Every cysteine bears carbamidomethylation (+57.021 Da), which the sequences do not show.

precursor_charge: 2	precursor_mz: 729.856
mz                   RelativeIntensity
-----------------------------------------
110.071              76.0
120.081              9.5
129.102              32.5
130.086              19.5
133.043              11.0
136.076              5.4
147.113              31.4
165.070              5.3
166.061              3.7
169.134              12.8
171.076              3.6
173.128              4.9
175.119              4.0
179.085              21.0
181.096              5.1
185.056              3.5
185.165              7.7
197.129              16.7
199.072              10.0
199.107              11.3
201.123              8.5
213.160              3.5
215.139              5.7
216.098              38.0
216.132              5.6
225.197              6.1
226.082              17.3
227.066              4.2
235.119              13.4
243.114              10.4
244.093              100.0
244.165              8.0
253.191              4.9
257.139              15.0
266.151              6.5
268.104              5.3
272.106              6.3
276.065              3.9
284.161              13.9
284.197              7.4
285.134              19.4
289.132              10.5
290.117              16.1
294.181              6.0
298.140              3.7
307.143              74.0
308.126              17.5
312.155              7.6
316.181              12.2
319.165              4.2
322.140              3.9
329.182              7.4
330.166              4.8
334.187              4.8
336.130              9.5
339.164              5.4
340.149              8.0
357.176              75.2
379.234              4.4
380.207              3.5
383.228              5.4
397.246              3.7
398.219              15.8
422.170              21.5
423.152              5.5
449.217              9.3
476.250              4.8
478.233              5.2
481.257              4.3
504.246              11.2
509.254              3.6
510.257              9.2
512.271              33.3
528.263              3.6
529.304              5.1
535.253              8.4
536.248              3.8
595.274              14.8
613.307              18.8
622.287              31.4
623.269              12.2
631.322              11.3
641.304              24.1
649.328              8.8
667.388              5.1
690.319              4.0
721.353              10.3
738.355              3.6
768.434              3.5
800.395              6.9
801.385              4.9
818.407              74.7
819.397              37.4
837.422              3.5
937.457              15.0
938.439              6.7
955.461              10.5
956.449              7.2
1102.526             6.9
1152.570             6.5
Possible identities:
- NELFHPVSLDCK, 99%
Modifications: only the fixed ones
Chemical formula: C64H99N17O20S
Share of listed intensity explained: 73%
Cleavages seen: 10 of 11
Precursor neutral mass: 1457.697 Da
Residues the ladder does not order: N1-E2
Annotation:
m/z 147.113: y1
m/z 307.143: y2
m/z 422.170: y3
m/z 535.253: y4
m/z 622.287: y5
m/z 721.353: y6
m/z 818.407: y7
m/z 955.461: y8
m/z 478.233: y8++
m/z 1102.526: y9
m/z 244.093: b2
m/z 357.176: b3
m/z 504.246: b4
m/z 641.304: b5
m/z 738.355: b6
m/z 837.422: b7
m/z 1152.570: b10
m/z 129.102: y1-H2O
m/z 130.086: y1-NH3
m/z 289.132: y2-H2O
m/z 290.117: y2-NH3
m/z 800.395: y7-H2O
m/z 801.385: y7-NH3
m/z 937.457: y8-H2O
m/z 938.439: y8-NH3
m/z 226.082: b2-H2O
m/z 227.066: b2-NH3
m/z 339.164: b3-H2O
m/z 340.149: b3-NH3
m/z 216.098: a2
m/z 329.182: a3
m/z 476.250: a4
m/z 613.307: a5
m/z 169.134: internal PV-CO
m/z 173.128: internal SL-CO
m/z 197.129: internal PV
m/z 201.123: internal SL
m/z 235.119: internal HP
m/z 257.139: internal FH-CO
m/z 266.151: internal PVS-H2O
m/z 276.065: internal DC
m/z 284.161: internal PVS
m/z 285.134: internal FH
m/z 334.187: internal HPV
m/z 397.246: internal PVSL
m/z 398.219: internal LFH
m/z 481.257: internal FHPV
m/z 512.271: internal PVSLD
m/z 110.071: imm. H
m/z 120.081: imm. F
m/z 133.043: imm. C(cam)

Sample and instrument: Sample details: run type: standard. Fragmentation mode: HCD. The sample consists of synthetic peptides.